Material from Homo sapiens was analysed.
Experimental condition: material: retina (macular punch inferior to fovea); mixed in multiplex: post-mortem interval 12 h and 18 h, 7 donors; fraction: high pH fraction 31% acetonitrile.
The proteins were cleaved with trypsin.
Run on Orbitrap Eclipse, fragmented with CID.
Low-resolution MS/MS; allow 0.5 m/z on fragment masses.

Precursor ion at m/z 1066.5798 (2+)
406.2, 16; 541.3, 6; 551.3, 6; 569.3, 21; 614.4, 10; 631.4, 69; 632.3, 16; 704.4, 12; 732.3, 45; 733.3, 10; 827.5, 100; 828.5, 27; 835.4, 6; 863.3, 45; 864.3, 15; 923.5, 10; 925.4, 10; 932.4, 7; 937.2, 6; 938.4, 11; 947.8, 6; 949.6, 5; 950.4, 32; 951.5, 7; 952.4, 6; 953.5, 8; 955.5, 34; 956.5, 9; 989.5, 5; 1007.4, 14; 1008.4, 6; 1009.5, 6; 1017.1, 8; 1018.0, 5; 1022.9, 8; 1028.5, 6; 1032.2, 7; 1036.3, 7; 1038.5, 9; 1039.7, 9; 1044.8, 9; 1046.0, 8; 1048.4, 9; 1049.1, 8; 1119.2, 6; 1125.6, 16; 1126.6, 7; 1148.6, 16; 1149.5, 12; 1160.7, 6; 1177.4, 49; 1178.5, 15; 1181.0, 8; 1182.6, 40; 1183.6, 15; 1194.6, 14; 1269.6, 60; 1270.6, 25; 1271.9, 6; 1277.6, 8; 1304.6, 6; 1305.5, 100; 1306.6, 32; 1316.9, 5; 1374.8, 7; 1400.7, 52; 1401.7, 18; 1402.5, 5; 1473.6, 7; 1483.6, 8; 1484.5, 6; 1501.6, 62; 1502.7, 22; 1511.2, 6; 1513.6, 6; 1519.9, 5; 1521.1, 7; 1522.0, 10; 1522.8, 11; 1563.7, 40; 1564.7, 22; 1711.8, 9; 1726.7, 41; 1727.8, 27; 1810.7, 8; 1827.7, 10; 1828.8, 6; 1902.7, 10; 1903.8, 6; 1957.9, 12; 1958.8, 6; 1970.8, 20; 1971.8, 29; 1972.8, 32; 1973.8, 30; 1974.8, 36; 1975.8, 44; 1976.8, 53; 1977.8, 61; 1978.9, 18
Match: (+304.21)-TYYMSGGLQPVPIVFR
ID confidence: firm, 99%
Runners-up: n/a
Cleavages seen: 12 of 15
Protein: Pyruvate dehydrogenase E1 component subunit beta, mitochondrial (PDHB, P11177)
Location: 130-145
Protein's organism: Homo sapiens
Order not shown by the fragments: G7-L8, P10-V11, P12-I13
Ions assigned: y7 827.5, b9 1305.5, y5 631.4, b11 1501.6, y12 1269.6, y13 1400.7, b8 1177.4, b4 863.3, b3 732.3, y15 1726.7, y14 1563.7, y11 1182.6, y8 955.5, b5 950.4, b9 iso1 1306.6, y15 iso1 1727.8, y7 iso1 828.5, y12 iso1 1270.6, b11 iso1 1502.7, y14 iso1 1564.7, b2 569.3, y13 iso1 1401.7, y10 1125.6, b1 406.2, y5 iso1 632.3, y11 iso1 1183.6, b4 iso1 864.3, b8 iso1 1178.5, b6 1007.4, b15 1957.9, a3 704.4, y8-NH3 938.4, b3 iso1 733.3, y5-NH3 614.4, b13 1711.8, y8 iso1 956.5, a9 1277.6, b14 1810.7, b11-H2O 1483.6, b5 iso1 951.5, y10 iso1 1126.6, a11 1473.6, a7 1036.3, b5-H2O 932.4, b2-H2O 551.3, a2 541.3, a4 835.4, b15 iso1 1958.8, b6 iso1 1008.4, b6-H2O 989.5